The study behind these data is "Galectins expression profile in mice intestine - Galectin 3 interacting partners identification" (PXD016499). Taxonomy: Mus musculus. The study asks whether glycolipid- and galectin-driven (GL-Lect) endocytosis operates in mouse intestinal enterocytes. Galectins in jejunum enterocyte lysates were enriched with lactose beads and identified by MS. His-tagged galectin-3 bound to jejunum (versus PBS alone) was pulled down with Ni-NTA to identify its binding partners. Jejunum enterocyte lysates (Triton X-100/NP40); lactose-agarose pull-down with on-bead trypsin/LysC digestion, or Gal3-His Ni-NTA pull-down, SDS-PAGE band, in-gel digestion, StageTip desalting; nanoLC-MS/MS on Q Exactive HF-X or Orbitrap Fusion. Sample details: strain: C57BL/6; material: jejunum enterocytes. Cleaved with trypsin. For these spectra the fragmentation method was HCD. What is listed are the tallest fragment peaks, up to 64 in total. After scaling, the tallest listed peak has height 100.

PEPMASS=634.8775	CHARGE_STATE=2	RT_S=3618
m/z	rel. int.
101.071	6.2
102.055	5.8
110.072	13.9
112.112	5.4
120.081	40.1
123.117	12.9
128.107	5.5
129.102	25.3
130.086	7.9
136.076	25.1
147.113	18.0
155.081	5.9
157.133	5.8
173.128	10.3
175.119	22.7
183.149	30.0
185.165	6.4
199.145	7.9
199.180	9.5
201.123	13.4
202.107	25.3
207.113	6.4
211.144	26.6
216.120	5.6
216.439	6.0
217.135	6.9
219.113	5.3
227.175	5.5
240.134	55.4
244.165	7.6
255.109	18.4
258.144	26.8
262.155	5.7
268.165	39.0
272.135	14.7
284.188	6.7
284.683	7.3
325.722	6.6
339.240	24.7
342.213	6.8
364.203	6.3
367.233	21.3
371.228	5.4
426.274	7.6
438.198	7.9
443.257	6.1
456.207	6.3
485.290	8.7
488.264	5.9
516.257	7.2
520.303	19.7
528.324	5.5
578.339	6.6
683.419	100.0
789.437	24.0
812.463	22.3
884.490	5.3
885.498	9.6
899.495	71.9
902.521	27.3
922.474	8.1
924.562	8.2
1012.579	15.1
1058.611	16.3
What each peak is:
147.113: y1 +K
244.165: y2 +P
528.324: y4 +QR
789.437: y6 +NF
902.521: y7 +I
1058.611: y9 +GV
211.144: b2 +[Delta:H(2)C(2)]-LA
268.165: b3 +G
367.233: b4 +V
129.102: y1-H2O
130.086: y1-NH3
885.498: y7-NH3
112.112: a1
183.149: a2
339.240: a4
101.071: imm Q
120.081: imm F
Likeliest peptide: [Delta:H(2)C(2)]-LAGVINFQRPK 70%